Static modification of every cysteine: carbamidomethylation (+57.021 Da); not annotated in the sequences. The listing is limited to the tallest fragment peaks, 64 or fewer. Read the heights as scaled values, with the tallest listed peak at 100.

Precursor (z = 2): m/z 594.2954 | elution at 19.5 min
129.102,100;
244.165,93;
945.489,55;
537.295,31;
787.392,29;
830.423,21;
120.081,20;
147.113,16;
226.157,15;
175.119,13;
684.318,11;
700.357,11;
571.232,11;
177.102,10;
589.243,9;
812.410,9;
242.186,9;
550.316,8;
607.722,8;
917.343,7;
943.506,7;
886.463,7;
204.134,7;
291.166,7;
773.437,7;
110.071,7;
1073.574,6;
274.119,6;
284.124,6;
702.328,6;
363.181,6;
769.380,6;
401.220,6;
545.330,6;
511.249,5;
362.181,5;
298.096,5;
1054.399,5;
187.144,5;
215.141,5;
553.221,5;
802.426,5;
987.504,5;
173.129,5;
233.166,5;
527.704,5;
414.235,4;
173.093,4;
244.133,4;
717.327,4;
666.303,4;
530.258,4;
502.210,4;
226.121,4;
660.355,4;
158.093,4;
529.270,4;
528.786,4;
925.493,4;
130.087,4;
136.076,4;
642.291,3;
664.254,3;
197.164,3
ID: EATVSGLEPER
How sure: highly likely
Alternatives: none
Modified residues: none
Calculated mass: 1186.5830 Da
Matched intensity: 13%
Backbone bonds with an ion: 6 of 10
Precursor neutral mass: 1186.576 Da
Explained peaks: 175.119 (y1), 401.220 (y3), 530.258 (y4), 700.357 (y6), 886.463 (y8), 987.504 (y9), 787.392 (b8), 158.093 (y1-17), 284.124 (b3-18), 769.380 (b8-18), 173.093 (a2)

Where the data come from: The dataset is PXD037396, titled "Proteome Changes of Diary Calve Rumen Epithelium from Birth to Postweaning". The sample was sourced from Bos taurus. Sample conditions: strain: Holstein; material: rumen epithelium. Proteins were cut into peptides with trypsin. MS/MS on Q Exactive HF, fragmentation by HCD.